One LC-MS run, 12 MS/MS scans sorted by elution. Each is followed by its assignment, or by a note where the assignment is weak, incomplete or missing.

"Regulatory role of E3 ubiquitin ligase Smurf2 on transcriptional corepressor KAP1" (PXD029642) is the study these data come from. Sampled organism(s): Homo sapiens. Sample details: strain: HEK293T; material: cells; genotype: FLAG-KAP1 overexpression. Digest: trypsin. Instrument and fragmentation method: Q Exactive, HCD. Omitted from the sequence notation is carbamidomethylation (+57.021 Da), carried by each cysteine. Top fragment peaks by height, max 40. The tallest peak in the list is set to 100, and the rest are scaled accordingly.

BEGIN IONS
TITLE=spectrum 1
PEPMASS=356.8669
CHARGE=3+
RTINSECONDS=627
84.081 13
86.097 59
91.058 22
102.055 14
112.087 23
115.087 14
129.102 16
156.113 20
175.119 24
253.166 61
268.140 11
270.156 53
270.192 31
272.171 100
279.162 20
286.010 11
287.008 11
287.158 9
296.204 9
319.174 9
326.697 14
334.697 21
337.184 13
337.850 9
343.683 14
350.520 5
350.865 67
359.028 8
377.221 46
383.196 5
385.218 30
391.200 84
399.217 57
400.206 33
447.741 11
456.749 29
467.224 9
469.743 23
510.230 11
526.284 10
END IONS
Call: LRP(+15.99)EREPR (probable, 85%)
Molecular formula: C44H77N17O14; Error: -4.4 ppm; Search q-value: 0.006; Protein's organism: Homo sapiens
Peak assignments: 272.171 is y2; 391.200 is y6-H2O 2+; 350.865 is p-H2O 3+; 253.166 is b2-NH3; 86.097 is immonium L/I; 399.217 is b6 2+; 270.156 is y4-H2O 2+; 400.206 is y6 2+; 270.192 is b2; 175.119 is y1; 112.087 is immonium R-NH3; 469.743 is y7-NH3 2+; 334.697 is b5 2+; 279.162 is y4 2+; 343.683 is y5 2+; 102.055 is immonium E; 447.741 is b7 2+; 319.174 is y7 3+

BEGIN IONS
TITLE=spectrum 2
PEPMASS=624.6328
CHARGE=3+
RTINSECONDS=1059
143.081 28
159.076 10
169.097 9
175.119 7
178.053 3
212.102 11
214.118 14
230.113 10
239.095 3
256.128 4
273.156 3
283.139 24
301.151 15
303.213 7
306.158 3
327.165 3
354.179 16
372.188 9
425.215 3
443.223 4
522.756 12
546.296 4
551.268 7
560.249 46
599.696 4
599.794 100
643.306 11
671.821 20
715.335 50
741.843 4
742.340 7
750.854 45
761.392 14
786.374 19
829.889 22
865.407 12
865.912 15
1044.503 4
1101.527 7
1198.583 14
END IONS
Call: AAASAASGSPGPGEGSAGGEKR (secure, 99%)
Molecular formula: C74H122N26O31; Error: -0.2 ppm; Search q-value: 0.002; Protein's organism: Homo sapiens; Specificity: one end was not made by the enzyme
Peak assignments: 599.794 is y13 2+; 715.335 is y16 2+; 750.854 is y17 2+; 143.081 is b2; 283.139 is b4-H2O; 829.889 is y19 2+; 671.821 is y15 2+; 786.374 is y18 2+; 354.179 is b5-H2O; 301.151 is b4; 865.912 is y20 2+ 13C; 761.392 is y8; 1198.583 is y13; 214.118 is b3; 522.756 is y11 2+; 865.407 is y20 2+; 212.102 is internal-GPG; 643.306 is y14 2+; 159.076 is internal-AS; 230.113 is internal-AAS; 372.188 is b5; 175.119 is y1; 303.213 is y2; 1101.527 is y12; 551.268 is y12 2+; 742.340 is y17-NH3 2+; 741.843 is y17-H2O 2+; 546.296 is y5; 1044.503 is y11; 443.223 is b6; 425.215 is b6-H2O; 273.156 is a4

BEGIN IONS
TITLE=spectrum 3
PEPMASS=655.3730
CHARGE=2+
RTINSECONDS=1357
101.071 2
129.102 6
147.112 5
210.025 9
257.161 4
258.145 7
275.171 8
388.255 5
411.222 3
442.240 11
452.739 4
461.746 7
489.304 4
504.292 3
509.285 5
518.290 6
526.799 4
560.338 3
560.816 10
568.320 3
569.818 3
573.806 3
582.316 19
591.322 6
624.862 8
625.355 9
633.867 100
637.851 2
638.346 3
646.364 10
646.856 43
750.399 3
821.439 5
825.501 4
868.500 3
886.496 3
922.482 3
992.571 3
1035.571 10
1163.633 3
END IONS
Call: RLGDK(+43.01)HATLQK (probable, 85%)
Molecular formula: C55H96N20O17; Error: +4.0 ppm; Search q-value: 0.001; Protein's organism: Homo sapiens
Peak assignments: 646.856 is p-NH3 2+; 582.316 is b10 2+; 442.240 is b4; 1035.571 is b9; 646.364 is p-H2O 2+; 275.171 is y2; 258.145 is y2-NH3; 461.746 is b8 2+; 129.102 is y1-H2O; 518.290 is b9 2+; 147.112 is y1; 821.439 is b7; 509.285 is b9-H2O 2+; 388.255 is y3; 489.304 is y4; 257.161 is y2-H2O; 452.739 is b8-H2O 2+; 868.500 is y7; 750.399 is b6; 922.482 is b8; 573.806 is b10-NH3 2+; 1163.633 is b10; 411.222 is b7 2+; 560.338 is y5; 101.071 is immonium Q

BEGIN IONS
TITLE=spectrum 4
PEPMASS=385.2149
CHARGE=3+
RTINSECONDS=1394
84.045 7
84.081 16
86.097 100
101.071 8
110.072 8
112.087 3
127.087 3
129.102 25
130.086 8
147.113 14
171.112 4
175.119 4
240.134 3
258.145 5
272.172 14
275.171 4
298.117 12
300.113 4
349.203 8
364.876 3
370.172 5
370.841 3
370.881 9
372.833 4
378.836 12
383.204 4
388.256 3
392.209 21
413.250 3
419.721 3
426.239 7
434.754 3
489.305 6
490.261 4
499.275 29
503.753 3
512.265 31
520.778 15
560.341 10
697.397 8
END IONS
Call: LGDK(+43.01)HATLQK (favoured, 80%); else (+43.01)-LGDKHATLQK (outside chance, 10%)
The site of the modification is ambiguous.
Protein's organism: Homo sapiens
Peak assignments, taking the likeliest candidate: 86.097 is immonium L/I; 512.265 is y9-NH3 2+; 129.102 is y1-H2O; 84.081 is immonium K-NH3; 520.778 is y9 2+; 147.113 is y1; 560.341 is y5; 349.203 is y6 2+; 697.397 is y6; 101.071 is immonium Q; 130.086 is y1-NH3; 110.072 is immonium H; 84.045 is immonium Q-NH3; 426.239 is y7-NH3 2+; 489.305 is y4; 258.145 is a3; 171.112 is b2; 275.171 is y2; 434.754 is y7 2+; 388.256 is y3

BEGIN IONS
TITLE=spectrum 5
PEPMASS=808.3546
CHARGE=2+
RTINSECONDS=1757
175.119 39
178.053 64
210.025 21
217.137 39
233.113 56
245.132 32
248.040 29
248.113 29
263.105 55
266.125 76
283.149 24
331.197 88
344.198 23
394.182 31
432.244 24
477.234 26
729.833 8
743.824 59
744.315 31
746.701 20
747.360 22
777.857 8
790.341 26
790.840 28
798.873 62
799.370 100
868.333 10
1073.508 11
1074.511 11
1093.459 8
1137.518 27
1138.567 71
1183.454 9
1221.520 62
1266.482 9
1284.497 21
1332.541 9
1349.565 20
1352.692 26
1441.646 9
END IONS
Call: GAHQGACADWETPSK as its M+1 isotope (secure, 99%)
Molecular formula: C67H99N21O24S; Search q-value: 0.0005; Protein's organism: Homo sapiens
Peak assignments: 331.197 is y3; 266.125 is b3; 1221.520 is y11; 743.824 is y13 2+; 394.182 is b4; 248.113 is b3-H2O; 432.244 is y4; 747.360 is y6; 1284.497 is b12; 1349.565 is y12; 868.333 is b9; 1266.482 is b12-H2O; 1183.454 is b11; 1332.541 is y12-NH3; 1093.459 is y9

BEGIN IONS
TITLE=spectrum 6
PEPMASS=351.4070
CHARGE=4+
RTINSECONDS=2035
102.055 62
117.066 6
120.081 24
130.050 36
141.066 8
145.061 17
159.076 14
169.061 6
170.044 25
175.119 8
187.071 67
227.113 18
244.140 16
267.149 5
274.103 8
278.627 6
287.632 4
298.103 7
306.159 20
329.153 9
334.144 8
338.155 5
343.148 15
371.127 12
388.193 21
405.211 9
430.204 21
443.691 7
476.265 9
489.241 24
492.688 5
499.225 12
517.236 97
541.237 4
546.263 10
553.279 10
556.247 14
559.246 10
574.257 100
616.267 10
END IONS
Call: SRSGEGEVSGLMR plus a calcium ion in place of two protons (+37.947 Da), site not determined (probable, 90%)
Protein's organism: Homo sapiens
Peak assignments: 574.257 is b6; 517.236 is b5; 187.071 is internal-GE; 102.055 is immonium E; 489.241 is a5; 430.204 is internal-RSGE; 388.193 is b4; 306.159 is y2; 227.113 is b2-NH3; 145.061 is internal-SG; 244.140 is b2; 556.247 is b6-H2O; 159.076 is internal-GE-CO; 371.127 is b7 2+; 499.225 is b5-H2O; 546.263 is a6; 476.265 is y4; 274.103 is internal-SGE; 175.119 is y1; 443.691 is y8 2+; 117.066 is internal-SG-CO; 278.627 is b6-H2O 2+; 169.061 is internal-GE-H2O; 492.688 is b10 2+; 287.632 is b6 2+

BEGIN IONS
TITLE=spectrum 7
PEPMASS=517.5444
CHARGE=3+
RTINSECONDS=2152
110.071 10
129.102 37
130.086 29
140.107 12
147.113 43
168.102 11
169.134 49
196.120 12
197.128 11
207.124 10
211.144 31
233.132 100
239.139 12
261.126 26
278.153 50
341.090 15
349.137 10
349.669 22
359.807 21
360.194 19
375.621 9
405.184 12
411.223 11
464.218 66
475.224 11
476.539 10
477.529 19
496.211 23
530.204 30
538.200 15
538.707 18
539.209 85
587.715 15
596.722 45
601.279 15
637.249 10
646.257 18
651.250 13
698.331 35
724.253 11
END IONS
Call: M(+15.99)IVDPVEPHGEMK and an iron(III) ion in place of three protons (+52.911 Da), position not fixed by the fragments (probable, 90%)
Protein's organism: Homo sapiens
Peak assignments: 233.132 is a2; 464.218 is y4; 278.153 is y2; 147.113 is y1; 129.102 is y1-H2O; 698.331 is y6; 130.086 is y1-NH3; 261.126 is b2; 496.211 is p-CH4SO 3+; 349.669 is y6 2+; 360.194 is b3; 538.707 is y9 2+; 587.715 is y10-NH3 2+; 601.279 is y5; 197.128 is b2-CH4SO; 475.224 is b4; 411.223 is b4-CH4SO; 637.249 is b11 2+; 110.071 is immonium H

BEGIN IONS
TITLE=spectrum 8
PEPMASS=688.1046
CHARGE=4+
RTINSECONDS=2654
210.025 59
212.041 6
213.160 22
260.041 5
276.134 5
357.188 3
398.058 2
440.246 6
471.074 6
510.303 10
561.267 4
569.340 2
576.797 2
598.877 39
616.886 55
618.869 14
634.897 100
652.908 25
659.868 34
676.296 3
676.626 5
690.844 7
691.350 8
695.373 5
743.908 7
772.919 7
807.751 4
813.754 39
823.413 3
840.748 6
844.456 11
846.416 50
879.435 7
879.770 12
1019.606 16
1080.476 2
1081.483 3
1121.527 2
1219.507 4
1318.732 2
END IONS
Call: IVAERPGTNS(+79.97)TGPAPMAPPRAPGPLSK (outside chance, 25%); else IVAERPGTNST(+79.97)GPAPMAPPRAPGPLSK (outside chance, 15%); else IVAERPGT(+79.97)NSTGPAPMAPPRAPGPLSK (outside chance, 15%)
The site of the modification is ambiguous.
Peak assignments, taking the likeliest candidate: 846.416 is y25 3+; 659.868 is y13 2+; 213.160 is b2; 1019.606 is y10; 879.770 is y26 3+ 13C; 510.303 is y10 2+; 879.435 is y26 3+; 743.908 is y15 2+; 440.246 is y13 3+; 357.188 is internal-AER; 1318.732 is y13; 569.340 is b5

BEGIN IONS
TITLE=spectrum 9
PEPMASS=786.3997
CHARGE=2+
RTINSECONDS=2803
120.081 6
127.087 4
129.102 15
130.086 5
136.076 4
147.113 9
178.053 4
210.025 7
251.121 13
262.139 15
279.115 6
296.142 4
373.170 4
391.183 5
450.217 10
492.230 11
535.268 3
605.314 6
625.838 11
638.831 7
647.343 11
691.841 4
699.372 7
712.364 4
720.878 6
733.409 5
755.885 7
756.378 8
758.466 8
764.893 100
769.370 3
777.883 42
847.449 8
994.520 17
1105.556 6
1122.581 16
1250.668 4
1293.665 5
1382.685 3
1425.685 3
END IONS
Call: MFK(+43.01)QFNKLTEDK (probable, 90%)
Molecular formula: C70H110N18O21S; Error: +2.2 ppm; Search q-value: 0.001; Protein's organism: Homo sapiens
Peak assignments: 777.883 is p-NH3 2+; 994.520 is y8; 1122.581 is y9; 262.139 is y2; 129.102 is y1-H2O; 251.121 is a2; 647.343 is y10 2+; 492.230 is y4; 450.217 is b3; 147.113 is y1; 847.449 is y7; 638.831 is y10-NH3 2+; 120.081 is immonium F; 605.314 is y5; 279.115 is b2; 1105.556 is y9-NH3; 720.878 is y11 2+; 733.409 is y6; 391.183 is y3; 130.086 is y1-NH3; 373.170 is y3-H2O; 712.364 is y11-NH3 2+; 1425.685 is b11

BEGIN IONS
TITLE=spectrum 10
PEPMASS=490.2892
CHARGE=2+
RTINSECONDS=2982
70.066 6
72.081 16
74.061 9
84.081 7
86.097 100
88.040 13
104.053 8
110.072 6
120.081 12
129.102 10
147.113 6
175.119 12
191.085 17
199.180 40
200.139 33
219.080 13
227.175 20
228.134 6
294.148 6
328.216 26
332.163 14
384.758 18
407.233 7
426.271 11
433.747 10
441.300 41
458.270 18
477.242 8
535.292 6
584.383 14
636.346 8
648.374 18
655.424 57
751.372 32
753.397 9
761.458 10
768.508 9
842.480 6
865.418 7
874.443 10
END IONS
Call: LLAS(+79.97)LVKR (probable, 90%)
Molecular formula: C41H79N12O13P; Error: +1.2 ppm; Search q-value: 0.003; Protein's organism: Homo sapiens
Peak assignments: 86.097 is immonium L/I; 655.424 is y6-H3PO4; 441.300 is p-H3PO4 2+; 199.180 is a2; 328.216 is y6-H3PO4 2+; 227.175 is b2; 384.758 is y7-H3PO4 2+; 72.081 is immonium V; 584.383 is y5-H3PO4; 175.119 is y1; 433.747 is y7 2+; 768.508 is y7-H3PO4; 753.397 is y6; 84.081 is immonium K-NH3

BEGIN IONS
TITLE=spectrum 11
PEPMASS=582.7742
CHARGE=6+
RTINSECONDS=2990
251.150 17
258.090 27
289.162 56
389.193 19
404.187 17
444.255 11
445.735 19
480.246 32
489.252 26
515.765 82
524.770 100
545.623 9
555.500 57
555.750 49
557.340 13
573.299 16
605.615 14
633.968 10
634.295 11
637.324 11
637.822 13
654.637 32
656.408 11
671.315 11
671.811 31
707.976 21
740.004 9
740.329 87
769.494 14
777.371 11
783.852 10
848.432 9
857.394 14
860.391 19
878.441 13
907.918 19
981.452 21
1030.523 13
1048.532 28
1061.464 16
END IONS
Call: LHNFHQLSAPQPCFTFSHPNRDPMIDN(+0.98)NR (probable, 95%)
Molecular formula: C152H223N47O45S2; Error: -0.9 ppm; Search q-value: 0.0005; Protein's organism: Homo sapiens
Peak assignments: 524.770 is b9 2+; 740.329 is y12 2+; 515.765 is b9-H2O 2+; 289.162 is y2; 654.637 is y16 3+; 480.246 is b8-H2O 2+; 671.811 is y11 2+; 1048.532 is b9; 258.090 is internal-PC; 489.252 is b8 2+; 707.976 is y17 3+; 981.452 is y16 2+; 445.735 is b7 2+; 860.391 is y7; 389.193 is b6 2+; 907.918 is y15 2+; 404.187 is y3; 251.150 is b2; 1061.464 is y17 2+; 573.299 is b10 2+; 605.615 is y15 3+; 857.394 is y14 2+; 1030.523 is b9-H2O; 637.822 is b11 2+ 13C; 637.324 is b11 2+; 777.371 is b6; 783.852 is y13 2+

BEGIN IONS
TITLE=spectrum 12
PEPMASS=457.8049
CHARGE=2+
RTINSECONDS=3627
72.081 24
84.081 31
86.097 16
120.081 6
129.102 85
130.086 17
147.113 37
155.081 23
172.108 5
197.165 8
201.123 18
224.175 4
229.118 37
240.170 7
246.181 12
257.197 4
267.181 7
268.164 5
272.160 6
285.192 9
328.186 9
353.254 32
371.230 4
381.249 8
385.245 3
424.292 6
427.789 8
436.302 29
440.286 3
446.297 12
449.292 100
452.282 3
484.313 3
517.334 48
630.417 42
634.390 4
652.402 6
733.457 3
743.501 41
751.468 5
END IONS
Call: (+43.01)-KLLASLVK (probable, 90%)
Molecular formula: C42H79N11O11; Error: -0.9 ppm; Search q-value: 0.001; Protein's organism: Homo sapiens
Peak assignments: 449.292 is p-NH3 2+; 129.102 is y1-H2O; 517.334 is y5; 630.417 is y6; 743.501 is y7; 147.113 is y1; 84.081 is immonium K-NH3; 72.081 is immonium V; 201.123 is internal-SL; 130.086 is y1-NH3; 86.097 is immonium L/I; 446.297 is y4; 246.181 is y2; 285.192 is b2; 381.249 is b3-NH3; 267.181 is b2-H2O; 652.402 is b6-NH3; 272.160 is internal-LAS; 268.164 is b2-NH3; 172.108 is b1; 751.468 is b7-NH3; 257.197 is a2; 371.230 is internal-ASLV; 452.282 is b4-NH3; 385.245 is internal-LLAS